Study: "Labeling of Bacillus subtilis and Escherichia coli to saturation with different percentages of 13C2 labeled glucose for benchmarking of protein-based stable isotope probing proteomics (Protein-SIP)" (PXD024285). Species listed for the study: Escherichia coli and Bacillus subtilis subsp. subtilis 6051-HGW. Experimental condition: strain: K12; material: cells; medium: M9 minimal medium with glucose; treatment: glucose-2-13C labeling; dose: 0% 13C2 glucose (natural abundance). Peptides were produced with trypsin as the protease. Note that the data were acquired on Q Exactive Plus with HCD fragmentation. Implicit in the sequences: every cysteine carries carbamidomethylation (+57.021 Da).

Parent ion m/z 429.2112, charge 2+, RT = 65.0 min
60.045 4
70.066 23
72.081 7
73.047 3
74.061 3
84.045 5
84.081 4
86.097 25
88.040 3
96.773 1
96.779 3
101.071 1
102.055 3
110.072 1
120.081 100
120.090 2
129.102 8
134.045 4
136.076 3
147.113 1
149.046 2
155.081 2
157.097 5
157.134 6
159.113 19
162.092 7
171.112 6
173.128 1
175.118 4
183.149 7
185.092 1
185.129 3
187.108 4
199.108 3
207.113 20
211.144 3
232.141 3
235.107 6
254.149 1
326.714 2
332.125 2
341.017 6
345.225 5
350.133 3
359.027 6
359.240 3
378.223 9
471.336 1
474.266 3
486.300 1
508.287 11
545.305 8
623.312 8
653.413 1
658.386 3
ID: FSDYLGR [very high]
Mass error: -0.1 ppm
Intensity explained: 53%
Taxon: Escherichia coli
Measured neutral mass: 856.408 Da
Order not shown by the fragments: F1-S2
Annotation:
Imm-S: 60.05
Imm-L/I: 86.10
Imm-D: 88.04
Imm-F: 120.08
Imm-Y: 136.08
internal LG: 171.11
y1: 175.12
a2: 207.11
y2: 232.14
b2: 235.11
b3-H2O: 332.13
y3: 345.23
b3: 350.13
y4: 508.29
y5: 623.31
Looks chimeric with: TPIADLAR/2 at m/z 428.75, with b2 199.11, y3 359.24, y4 474.27, y5 545.31, y6 658.39